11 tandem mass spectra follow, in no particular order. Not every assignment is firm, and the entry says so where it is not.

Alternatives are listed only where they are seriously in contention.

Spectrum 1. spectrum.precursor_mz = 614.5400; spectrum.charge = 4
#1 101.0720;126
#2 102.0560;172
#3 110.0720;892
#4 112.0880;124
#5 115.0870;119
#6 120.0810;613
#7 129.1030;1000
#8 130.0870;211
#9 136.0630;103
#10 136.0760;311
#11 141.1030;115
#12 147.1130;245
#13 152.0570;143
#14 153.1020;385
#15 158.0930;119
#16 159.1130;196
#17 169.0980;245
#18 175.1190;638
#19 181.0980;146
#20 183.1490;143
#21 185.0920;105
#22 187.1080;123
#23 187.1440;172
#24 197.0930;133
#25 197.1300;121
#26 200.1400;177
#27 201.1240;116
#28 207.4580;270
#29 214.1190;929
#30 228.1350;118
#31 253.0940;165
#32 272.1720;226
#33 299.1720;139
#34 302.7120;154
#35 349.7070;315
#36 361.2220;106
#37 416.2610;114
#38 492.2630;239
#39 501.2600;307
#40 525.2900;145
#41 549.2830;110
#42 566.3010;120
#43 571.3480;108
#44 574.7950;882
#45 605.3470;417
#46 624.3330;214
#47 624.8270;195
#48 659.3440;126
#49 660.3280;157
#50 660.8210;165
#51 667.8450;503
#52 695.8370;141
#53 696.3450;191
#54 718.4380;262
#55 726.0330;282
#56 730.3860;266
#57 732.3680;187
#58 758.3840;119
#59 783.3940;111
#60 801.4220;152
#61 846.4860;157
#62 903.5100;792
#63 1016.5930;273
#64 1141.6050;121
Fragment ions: 175.1190: y1 +R, 272.1720: y2 +P, 349.7070: y6(2+), 501.2600: y9(2+) +SSE, 574.7950: y10(2+) +F, 624.3330: y11(2+) +V, 667.8450: y12(2+) +S, 732.3680: y13(2+) +E, 726.0330: y19(3+), 758.3840: y20(3+) +P, 158.0930: y1-NH3, 525.2900: y4-NH3, 181.0980: b2-H3PO4, 549.2830: b5-H3PO4, 102.0560: imm E, 112.0880: imm R-NH3, 120.0810: imm F
Leading candidate: T(+79.97)PPRDKDTESVFSSEGVNRPR at M+1 98%

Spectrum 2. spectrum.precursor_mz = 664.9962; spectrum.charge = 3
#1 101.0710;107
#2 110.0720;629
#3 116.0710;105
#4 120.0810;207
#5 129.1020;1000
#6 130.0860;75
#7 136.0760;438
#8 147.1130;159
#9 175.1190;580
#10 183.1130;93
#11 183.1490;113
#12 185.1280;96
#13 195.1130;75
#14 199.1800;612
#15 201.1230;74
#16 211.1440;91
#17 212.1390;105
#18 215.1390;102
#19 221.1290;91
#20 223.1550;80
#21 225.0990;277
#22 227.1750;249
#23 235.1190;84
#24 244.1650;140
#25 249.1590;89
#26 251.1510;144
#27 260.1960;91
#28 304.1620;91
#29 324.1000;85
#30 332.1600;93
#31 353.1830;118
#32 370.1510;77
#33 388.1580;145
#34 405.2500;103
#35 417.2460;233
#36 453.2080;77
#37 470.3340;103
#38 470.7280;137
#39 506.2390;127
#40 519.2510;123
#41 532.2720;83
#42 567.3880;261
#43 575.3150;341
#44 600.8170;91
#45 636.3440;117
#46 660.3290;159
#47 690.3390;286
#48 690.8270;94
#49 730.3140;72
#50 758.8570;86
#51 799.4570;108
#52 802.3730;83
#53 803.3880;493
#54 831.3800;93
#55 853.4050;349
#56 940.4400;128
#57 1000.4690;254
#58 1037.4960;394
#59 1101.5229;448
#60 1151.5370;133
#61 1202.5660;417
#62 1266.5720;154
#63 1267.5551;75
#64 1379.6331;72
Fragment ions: 175.1190: y1 +R, 304.1620: y2 +E, 417.2460: y3 +I, 532.2720: y4 +D, 660.3290: y5 +Q, 803.3880: y6 +E(+14.02), 940.4400: y7 +H, 470.7280: y7(2+), 1037.4960: y8 +P, 519.2510: y8(2+), 1151.5370: y9 +N, 1266.5720: y10 +D, 1379.6331: y11 +L, 690.3390: y11(2+), 758.8570: y12(2+) +H, 802.3730: y13(2+) +S, 227.1750: b2 +IL, 199.1800: a2, 223.1550: HL-CO internal, 225.0990: SH internal, 235.1190: PH internal, 251.1510: HL internal, 370.1510: YSH-H2O internal, 388.1580: YSH internal, 453.2080: SHLD internal, 101.0710: imm Q, 110.0720: imm H, 136.0760: imm Y
Leading candidate: ILYSHLDNPHE(+14.02)QDIER 90%

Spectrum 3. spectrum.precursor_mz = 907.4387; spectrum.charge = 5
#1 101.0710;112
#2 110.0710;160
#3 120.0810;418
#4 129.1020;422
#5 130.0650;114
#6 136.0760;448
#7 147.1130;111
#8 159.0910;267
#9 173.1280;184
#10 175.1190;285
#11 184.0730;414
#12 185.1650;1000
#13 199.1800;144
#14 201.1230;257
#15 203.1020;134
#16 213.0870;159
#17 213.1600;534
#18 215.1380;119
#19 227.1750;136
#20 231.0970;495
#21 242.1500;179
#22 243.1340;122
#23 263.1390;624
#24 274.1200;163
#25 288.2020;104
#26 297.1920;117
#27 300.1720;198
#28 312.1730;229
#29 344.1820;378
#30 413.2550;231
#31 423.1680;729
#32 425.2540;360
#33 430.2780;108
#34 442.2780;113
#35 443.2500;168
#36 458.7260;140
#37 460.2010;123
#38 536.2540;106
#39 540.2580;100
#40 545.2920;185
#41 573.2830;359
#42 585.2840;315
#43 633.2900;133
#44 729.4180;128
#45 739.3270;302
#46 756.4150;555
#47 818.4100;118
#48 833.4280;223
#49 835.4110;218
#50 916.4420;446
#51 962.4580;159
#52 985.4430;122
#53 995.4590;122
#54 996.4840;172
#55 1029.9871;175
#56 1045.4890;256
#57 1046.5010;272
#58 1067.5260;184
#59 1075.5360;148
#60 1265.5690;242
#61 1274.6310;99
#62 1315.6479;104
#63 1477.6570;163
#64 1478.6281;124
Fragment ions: 175.1190: y1 +R, 288.2020: y2 +L, 756.4150: y6, 916.4420: y7 +C(+57.02), 458.7260: y7(2+), 1045.4890: y8 +E, 1265.5690: y10 +GY, 633.2900: y10(2+), 1477.6570: y12 +PD, 739.3270: y12(2+), 213.1600: b2 +IV, 443.2500: b4 +TE, 185.1650: a2, 297.1920: PAK internal, 344.1820: TEI internal, 101.0710: imm Q, 110.0710: imm H, 120.0810: imm F, 136.0760: imm Y, 159.0910: imm W, 1046.5010: y8 M+1
Leading candidate: IVTEILPAKEWWDAEQYHQLYLVNN(+0.98)PDGYEC(+57.02)PSHFLR at M+1 25% or IVTEILPAKEWWDAEQYHQLYLVNNPDGYEC(+57.02)PSHFLR at M+2 25% or IVTEILPAKEWWDAEQYHQLYLVN(+0.98)NPDGYEC(+57.02)PSHFLR at M+1 20% or IVTEILPAKEWWDAEQYHQ(+0.98)LYLVNNPDGYEC(+57.02)PSHFLR at M+1 10%
The 1 Da shift has two readings: isotope or deamidation.

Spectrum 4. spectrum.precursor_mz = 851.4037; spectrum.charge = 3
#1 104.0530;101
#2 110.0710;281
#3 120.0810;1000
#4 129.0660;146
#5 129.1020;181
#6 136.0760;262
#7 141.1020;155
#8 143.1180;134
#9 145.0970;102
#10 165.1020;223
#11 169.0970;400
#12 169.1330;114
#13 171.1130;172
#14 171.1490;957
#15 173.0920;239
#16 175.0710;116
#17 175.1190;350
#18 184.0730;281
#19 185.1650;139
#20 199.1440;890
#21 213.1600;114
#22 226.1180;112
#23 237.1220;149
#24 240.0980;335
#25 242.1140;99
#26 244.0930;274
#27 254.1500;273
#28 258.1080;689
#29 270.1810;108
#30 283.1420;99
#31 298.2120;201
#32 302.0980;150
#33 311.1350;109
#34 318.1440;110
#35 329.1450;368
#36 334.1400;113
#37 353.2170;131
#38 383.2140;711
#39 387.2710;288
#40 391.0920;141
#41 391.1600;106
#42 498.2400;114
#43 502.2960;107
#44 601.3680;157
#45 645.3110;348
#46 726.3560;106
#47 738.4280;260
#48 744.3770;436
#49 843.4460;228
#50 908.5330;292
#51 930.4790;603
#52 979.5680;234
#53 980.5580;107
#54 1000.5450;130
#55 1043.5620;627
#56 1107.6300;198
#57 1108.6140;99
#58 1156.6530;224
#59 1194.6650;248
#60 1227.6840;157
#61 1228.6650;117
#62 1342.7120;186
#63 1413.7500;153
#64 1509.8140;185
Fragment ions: 175.1190: y1 +R, 383.2140: y3 +HA, 498.2400: y4 +D, 645.3110: y5 +F, 744.3770: y6 +V, 843.4460: y7 +V, 930.4790: y8 +S, 1043.5620: y9 +L, 1156.6530: y10 +I, 1227.6840: y11 +A, 1342.7120: y12 +D, 1413.7500: y13 +A, 175.0710: b2 +SS, 258.1080: b3-H2O, 329.1450: b4-H2O, 145.0970: TA-CO internal, 171.1490: VV-CO internal, 173.0920: TA internal, 199.1440: VV internal, 298.2120: AIL internal, 302.0980: ADD internal, 334.1400: FAD internal, 110.0710: imm H, 120.0810: imm F
Leading candidate: SSTAADDVN(+0.98)EFADAILSVVFDHAR at M+1 70% or SSTAADDVNEFADAILSVVFDHAR at M+2 20%
The 1 Da shift has two readings: isotope or deamidation.

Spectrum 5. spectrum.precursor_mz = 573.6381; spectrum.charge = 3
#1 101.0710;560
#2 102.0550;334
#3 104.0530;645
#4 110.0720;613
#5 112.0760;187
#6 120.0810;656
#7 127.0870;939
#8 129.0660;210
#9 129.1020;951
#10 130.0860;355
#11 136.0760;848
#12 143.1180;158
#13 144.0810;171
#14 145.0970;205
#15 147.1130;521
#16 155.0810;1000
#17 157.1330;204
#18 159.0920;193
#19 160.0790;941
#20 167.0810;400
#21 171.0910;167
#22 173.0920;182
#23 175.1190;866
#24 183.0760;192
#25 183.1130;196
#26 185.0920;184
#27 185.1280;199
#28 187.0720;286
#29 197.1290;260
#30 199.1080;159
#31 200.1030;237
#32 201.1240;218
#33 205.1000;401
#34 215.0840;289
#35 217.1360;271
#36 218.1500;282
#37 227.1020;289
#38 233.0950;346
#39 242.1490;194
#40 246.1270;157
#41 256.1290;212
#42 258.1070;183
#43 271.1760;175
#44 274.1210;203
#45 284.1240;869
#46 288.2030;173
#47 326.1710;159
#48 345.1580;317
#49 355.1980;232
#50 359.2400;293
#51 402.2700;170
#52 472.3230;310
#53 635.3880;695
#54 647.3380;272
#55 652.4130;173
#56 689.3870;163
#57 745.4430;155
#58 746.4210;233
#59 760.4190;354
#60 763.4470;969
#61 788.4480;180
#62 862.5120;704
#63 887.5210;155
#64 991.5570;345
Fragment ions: 147.1130: y1 +K, 218.1500: y2 +A, 402.2700: y4 +AI, 652.4130: y6 +HL, 233.0950: b2 +MT, 129.1020: y1-H2O, 130.0860: y1-NH3, 201.1240: y2-NH3, 635.3880: y6-NH3, 215.0840: b2-H2O, 205.1000: a2, 101.0710: imm Q, 102.0550: imm E, 104.0530: imm M, 110.0720: imm H, 136.0760: imm Y
Leading candidate: MTAQQLETYHLAIAK at M+1 80%

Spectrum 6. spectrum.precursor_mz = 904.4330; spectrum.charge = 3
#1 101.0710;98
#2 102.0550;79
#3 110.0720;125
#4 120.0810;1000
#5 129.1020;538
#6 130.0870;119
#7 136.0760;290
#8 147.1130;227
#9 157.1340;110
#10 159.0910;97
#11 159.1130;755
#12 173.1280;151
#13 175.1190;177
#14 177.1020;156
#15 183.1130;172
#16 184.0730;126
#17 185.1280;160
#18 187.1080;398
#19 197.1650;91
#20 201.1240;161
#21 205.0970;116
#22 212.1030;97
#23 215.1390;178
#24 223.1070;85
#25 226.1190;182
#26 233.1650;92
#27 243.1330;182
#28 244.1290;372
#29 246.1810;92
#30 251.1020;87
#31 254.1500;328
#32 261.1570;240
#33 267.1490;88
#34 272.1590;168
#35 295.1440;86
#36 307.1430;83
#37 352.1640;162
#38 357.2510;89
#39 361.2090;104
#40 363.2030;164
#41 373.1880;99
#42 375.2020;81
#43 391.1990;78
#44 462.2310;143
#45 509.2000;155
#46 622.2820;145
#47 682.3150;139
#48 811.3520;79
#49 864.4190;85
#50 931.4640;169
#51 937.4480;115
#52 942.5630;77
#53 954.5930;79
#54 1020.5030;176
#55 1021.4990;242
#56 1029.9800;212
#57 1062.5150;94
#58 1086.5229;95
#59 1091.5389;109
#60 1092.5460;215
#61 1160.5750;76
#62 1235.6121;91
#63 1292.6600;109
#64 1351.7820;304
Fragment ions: 147.1130: y1 +K, 261.1570: y2 +N, 375.2020: y3 +N, 462.2310: y4 +S, 682.3150: y6 +GY, 811.3520: y7 +E, 1029.9800: y18(2+), 1086.5229: y19(2+) +L, 187.1080: b2 +SV, 244.1290: b3 +G, 391.1990: b4 +F, 129.1020: y1-H2O, 130.0870: y1-NH3, 223.1070: y4-NH3(2+), 226.1190: b3-H2O, 373.1880: b4-H2O, 159.1130: a2, 363.2030: a4, 177.1020: GF-CO internal, 205.0970: GF internal, 251.1020: YS internal, 267.1490: FF-CO internal, 295.1440: FF internal, 352.1640: GFF internal, 102.0550: imm E, 120.0810: imm F, 136.0760: imm Y
Leading candidate: SVGFFLGEFNYGRPVEVEGYSNNK at M+2 98%

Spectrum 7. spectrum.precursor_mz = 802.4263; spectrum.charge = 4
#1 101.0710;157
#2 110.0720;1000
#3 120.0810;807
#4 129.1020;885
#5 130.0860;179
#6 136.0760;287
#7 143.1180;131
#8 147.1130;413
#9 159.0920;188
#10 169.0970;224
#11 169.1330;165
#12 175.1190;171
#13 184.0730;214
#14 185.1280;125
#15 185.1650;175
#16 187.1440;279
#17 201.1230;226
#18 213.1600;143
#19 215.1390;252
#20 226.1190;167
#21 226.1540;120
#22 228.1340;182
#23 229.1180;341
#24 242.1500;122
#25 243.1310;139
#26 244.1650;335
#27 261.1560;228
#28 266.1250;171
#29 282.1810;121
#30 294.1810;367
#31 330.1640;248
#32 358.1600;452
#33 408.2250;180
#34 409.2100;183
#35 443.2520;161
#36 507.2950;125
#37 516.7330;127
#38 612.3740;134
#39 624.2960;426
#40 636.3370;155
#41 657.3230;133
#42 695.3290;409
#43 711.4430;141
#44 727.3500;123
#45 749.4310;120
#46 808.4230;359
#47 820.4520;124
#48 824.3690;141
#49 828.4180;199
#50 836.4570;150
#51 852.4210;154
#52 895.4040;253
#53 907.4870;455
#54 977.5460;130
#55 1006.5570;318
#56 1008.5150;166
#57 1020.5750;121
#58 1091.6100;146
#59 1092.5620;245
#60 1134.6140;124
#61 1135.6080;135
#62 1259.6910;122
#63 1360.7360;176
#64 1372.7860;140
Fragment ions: 147.1130: y1 +K, 294.1810: y2 +F, 409.2100: y3 +D, 624.2960: y6 +GSA, 695.3290: y7 +A, 808.4230: y8 +L, 907.4870: y9 +V, 1020.5750: y10 +L, 612.3740: b6, 711.4430: b7 +V, 1259.6910: b11, 1360.7360: b12 +T, 1092.5620: b20(2+), 129.1020: y1-H2O, 130.0860: y1-NH3, 282.1810: b3-NH3, 228.1340: VAG internal, 242.1500: AGL internal, 101.0710: imm Q, 120.0810: imm F
Leading candidate: KVAELAVQC(+57.02)FITNDRPNVAGLVLAGSADFK at M+3 70% or KVAELAVQC(+57.02)FITNDRPN(+0.98)VAGLVLAGSADFK at M+2 15%
The 1 Da shift has two readings: isotope or deamidation.

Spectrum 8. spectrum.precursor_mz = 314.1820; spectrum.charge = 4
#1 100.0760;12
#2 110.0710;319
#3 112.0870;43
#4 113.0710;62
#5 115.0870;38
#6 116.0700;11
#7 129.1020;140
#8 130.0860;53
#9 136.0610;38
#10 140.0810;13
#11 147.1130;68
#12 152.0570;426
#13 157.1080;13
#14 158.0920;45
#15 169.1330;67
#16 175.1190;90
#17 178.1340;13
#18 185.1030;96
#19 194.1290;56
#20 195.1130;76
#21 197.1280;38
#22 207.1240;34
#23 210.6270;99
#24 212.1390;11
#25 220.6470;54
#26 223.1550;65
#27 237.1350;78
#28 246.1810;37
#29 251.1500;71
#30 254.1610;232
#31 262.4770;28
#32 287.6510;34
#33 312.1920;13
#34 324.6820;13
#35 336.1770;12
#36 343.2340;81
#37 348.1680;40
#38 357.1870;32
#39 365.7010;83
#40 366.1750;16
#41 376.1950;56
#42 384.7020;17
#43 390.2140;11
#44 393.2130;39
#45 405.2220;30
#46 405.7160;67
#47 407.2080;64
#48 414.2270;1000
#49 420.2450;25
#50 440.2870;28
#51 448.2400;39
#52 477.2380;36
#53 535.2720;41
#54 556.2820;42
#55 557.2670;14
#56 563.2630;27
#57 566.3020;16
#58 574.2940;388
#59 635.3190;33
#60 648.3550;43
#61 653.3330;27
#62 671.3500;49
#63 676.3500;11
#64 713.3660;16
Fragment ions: 147.1130: y1 +K, 246.1810: y2 +V, 343.2340: y3 +P, 440.2870: y4 +P, 220.6470: y4(2+), 251.1500: b2 +HL, 366.1750: b3 +D, 676.3500: b6 +GRP, 407.2080: b7(2+) +H, 129.1020: y1-H2O, 130.0860: y1-NH3, 348.1680: b3-H2O, 223.1550: a2, 648.3550: a6, 110.0710: imm H, 112.0870: imm R-NH3
Leading candidate: HLDGRPHPPVK at M+1 90%

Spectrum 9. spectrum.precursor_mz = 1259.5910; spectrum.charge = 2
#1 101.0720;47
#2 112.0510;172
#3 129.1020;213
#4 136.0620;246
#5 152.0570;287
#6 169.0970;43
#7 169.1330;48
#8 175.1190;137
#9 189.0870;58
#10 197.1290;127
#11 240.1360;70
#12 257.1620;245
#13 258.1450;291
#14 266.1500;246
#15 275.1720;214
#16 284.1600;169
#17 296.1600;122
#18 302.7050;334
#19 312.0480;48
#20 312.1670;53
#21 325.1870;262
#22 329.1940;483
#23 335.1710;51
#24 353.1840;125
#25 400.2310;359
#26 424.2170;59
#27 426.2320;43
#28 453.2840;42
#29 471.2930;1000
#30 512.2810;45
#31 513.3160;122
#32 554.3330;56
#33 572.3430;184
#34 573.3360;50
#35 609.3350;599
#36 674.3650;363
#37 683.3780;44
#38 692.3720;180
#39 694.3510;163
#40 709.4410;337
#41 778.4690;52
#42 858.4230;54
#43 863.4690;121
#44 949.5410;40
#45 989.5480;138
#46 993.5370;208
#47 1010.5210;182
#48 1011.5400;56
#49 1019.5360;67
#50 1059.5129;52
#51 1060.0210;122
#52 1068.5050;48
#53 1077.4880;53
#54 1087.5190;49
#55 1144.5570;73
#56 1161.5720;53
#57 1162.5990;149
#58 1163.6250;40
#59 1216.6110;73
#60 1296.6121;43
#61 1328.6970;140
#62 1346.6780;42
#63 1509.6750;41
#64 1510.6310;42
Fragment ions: 275.1720: y2 +QK, 471.2930: y4 +PV, 572.3430: y5 +T, 863.4690: y7 +YQ, 1162.5990: y10 +PTT, 189.0870: b2 +TS, 129.1020: y1-H2O, 257.1620: y2-H2O, 258.1450: y2-NH3, 453.2840: y4-H2O, 554.3330: y5-H2O, 683.3780: y6-NH3, 1328.6970: y12-H3PO4, 1059.5129: y20-H3PO4(2+), 284.1600: b3-H2O, 993.5370: b11-H3PO4, 266.1500: PPA internal, 325.1870: PVQ internal, 353.1840: PPAS internal, 424.2170: PPASA internal, 426.2320: QTPV internal, 512.2810: PASAGK internal, 101.0720: imm Q, 1060.0210: y20-H3PO4(2+) M+1
Leading candidate: TSLPPASAGKT(+79.97)PS(+79.97)PTTYQTPVQK at M+1 30% or TS(+79.97)LPPASAGKTPS(+79.97)PTTYQTPVQK at M+1 30% or T(+79.97)SLPPASAGKTPS(+79.97)PTTYQTPVQK at M+1 20%
These differ only in where the modification sits.

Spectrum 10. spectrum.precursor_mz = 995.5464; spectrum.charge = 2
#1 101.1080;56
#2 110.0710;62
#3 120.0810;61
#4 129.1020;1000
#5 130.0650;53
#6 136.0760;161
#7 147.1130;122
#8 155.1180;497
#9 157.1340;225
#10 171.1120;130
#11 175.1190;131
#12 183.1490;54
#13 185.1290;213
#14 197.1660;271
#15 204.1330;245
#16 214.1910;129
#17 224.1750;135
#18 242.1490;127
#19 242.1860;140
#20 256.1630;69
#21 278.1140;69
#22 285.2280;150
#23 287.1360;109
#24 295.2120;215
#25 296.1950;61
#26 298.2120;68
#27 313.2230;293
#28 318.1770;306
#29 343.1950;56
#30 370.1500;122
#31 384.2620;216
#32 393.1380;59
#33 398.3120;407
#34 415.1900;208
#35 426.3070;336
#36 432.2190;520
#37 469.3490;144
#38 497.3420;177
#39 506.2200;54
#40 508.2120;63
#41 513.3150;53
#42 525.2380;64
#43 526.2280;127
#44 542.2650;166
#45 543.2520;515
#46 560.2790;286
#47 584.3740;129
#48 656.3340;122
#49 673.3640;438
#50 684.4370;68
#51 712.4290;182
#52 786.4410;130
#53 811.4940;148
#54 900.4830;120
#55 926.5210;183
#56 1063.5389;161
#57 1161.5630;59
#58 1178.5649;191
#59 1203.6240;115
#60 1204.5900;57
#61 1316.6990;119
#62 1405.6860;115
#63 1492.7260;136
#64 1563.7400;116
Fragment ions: 147.1130: y1 +K, 204.1330: y2 +G, 318.1770: y3 +N, 432.2190: y4 +N, 560.2790: y5 +Q, 673.3640: y6 +L, 786.4410: y7 +I, 900.4830: y8 +N, 1063.5389: y9 +Y, 1178.5649: y10 +D, 1405.6860: y13 +GAV, 1492.7260: y14 +S, 1563.7400: y15 +A, 242.1860: b2 +KL, 313.2230: b3 +A, 426.3070: b4 +I, 497.3420: b5 +A, 584.3740: b6 +S, 712.4290: b8 +GA, 811.4940: b9 +V, 926.5210: b10 +D, 1203.6240: b12 +YN, 1316.6990: b13 +I, 129.1020: y1-H2O, 415.1900: y4-NH3, 543.2520: y5-NH3, 656.3340: y6-NH3, 1161.5630: y10-NH3, 224.1750: b2-H2O, 295.2120: b3-H2O, 296.1950: b3-NH3, 101.1080: a1, 214.1910: a2, 285.2280: a3, 398.3120: a4, 469.3490: a5, 684.4370: a8, 157.1340: LA-CO internal, 171.1120: AV internal, 185.1290: LA internal, 242.1490: LQ internal, 256.1630: AIA internal, 278.1140: YN internal, 298.2120: LAI internal, 343.1950: AIAS internal, 393.1380: DYN internal, 506.2200: DYNI internal, 136.0760: imm Y
Leading candidate: KLAIASGAVDYNILQNNGK at M+1 99%

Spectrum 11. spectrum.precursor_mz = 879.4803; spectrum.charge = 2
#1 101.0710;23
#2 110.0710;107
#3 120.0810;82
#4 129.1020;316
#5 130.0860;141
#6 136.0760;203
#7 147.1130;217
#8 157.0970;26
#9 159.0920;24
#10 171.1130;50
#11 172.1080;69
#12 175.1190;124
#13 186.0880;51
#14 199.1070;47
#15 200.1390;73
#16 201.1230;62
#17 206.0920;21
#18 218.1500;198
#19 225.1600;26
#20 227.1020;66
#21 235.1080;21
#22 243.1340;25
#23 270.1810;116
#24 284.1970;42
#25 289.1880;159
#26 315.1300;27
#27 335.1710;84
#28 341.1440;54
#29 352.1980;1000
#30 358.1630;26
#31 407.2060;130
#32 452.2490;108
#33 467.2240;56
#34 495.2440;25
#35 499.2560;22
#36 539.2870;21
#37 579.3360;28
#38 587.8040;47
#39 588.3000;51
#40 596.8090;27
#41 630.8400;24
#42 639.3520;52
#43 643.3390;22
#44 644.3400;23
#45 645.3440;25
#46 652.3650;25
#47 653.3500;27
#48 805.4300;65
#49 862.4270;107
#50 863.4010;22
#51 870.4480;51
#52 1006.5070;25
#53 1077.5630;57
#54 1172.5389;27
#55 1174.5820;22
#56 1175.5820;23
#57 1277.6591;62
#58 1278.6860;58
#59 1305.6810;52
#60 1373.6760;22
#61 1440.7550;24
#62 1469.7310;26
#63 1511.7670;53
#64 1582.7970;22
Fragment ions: 147.1130: y1 +K, 218.1500: y2 +A, 289.1880: y3 +A, 452.2490: y4 +Y, 652.3650: y6 +SL, 579.3360: b4, 805.4300: b6 +PE, 1006.5070: b8 +NS, 596.8090: b10(2+) +VS, 1305.6810: b11 +L, 653.3500: b11(2+), 129.1020: y1-H2O, 130.0860: y1-NH3, 200.1390: y2-H2O, 201.1230: y2-NH3, 1582.7970: y14-H2O, 495.2440: b8-NH3(2+), 1174.5820: b10-H2O, 1175.5820: b10-NH3, 587.8040: b10-H2O(2+), 588.3000: b10-NH3(2+), 644.3400: b11-H2O(2+), 870.4480: p-NH3(2+), 341.1440: PEN internal, 120.0810: imm F, 136.0760: imm Y
Leading candidate: RFKFPENSVSLYAAK at M+1 99%

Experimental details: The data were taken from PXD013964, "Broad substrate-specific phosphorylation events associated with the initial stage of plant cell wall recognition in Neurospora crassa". The specimen is from Neurospora crassa. The digesting enzyme was trypsin. These spectra were measured on Q Exactive.